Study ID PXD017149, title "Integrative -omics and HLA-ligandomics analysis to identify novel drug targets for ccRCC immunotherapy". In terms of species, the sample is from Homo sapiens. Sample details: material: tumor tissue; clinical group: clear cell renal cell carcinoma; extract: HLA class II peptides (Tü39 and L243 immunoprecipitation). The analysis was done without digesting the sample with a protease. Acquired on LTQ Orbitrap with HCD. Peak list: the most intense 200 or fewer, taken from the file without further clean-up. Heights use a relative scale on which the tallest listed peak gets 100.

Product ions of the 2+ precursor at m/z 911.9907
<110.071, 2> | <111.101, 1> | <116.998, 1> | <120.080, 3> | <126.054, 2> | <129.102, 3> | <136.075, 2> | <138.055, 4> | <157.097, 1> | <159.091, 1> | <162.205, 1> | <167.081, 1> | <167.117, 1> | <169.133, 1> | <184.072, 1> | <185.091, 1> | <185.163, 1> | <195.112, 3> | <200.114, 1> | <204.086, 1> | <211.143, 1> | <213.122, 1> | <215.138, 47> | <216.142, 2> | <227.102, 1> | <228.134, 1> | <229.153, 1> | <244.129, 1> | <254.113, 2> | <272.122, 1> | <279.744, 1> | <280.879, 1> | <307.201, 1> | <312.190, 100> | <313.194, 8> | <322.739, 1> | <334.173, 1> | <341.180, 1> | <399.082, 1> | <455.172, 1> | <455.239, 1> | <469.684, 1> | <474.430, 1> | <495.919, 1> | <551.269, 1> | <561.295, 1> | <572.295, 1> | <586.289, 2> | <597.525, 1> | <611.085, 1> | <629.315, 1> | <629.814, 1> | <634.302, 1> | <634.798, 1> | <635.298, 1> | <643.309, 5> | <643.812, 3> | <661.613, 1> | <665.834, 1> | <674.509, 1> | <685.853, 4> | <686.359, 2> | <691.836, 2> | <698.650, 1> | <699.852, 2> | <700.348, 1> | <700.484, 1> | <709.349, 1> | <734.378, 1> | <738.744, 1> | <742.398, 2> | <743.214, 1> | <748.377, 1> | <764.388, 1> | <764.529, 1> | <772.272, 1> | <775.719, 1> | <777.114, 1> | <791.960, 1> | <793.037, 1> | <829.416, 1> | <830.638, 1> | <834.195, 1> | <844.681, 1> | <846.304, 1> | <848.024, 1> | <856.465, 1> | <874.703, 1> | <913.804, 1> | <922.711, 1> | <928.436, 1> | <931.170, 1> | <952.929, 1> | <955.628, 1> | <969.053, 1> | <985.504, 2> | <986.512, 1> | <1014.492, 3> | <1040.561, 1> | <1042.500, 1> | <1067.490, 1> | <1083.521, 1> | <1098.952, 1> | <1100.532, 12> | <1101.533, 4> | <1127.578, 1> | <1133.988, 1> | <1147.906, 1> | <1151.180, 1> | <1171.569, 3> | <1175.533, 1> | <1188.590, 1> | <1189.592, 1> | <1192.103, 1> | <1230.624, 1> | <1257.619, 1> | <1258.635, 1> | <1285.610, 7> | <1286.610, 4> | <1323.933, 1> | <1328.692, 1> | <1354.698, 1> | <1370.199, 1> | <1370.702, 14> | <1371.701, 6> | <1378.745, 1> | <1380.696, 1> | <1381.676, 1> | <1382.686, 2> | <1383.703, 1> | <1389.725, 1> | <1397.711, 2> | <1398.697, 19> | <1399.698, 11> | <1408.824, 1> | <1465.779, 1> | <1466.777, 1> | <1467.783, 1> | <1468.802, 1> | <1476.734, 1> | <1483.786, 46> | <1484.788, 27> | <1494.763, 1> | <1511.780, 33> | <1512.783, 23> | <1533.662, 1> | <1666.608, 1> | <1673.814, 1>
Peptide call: PSSPAFRIEDANLIPPV - 99%
Elemental formula: C83H131N21O25
Calculated mass: 1821.9625 Da
Explained intensity: 80%
Bond coverage: 10 of 16
From protein: Thrombospondin-1 (THBS1, P07996)
Position in protein: 54-70
Taxon: Homo sapiens
Neutral mass: 1821.967 Da
Stretches of unproven order: P1-S2, P4-I8, P16-V17
Peak assignments:
y2 215.138
y3 312.190
b2 185.091
b3 272.122
b8 856.465
b9 985.504
b10 1100.532
b11 1171.569
b11^2 586.289
b12 1285.610
b12^2 643.309
b13 1398.697
b13^2 699.852
b14 1511.780
b2-H2O 167.081
b3-H2O 254.113
b12-H2O^2 634.302
b12-NH3^2 634.798
b13-H2O 1380.696
b13-NH3 1381.676
b14-NH3 1494.763
a2 157.097
a3 244.129
a12 1257.619
a13 1370.702
a14 1483.786
int PP-CO 167.117
int PP 195.112
int IP 211.143
int NL 228.134
immonium F 120.080
y2 iso1 216.142
y3 iso1 313.194
b12-NH3^2 iso1 635.298
b12^2 iso1 643.812
b13^2 iso1 700.348
b9 iso1 986.512
b10 iso1 1101.533
b12 iso1 1286.610
a13 iso1 1371.701
b13-NH3 iso1 1382.686
b13 iso1 1399.698
a14 iso1 1484.788
b14 iso1 1512.783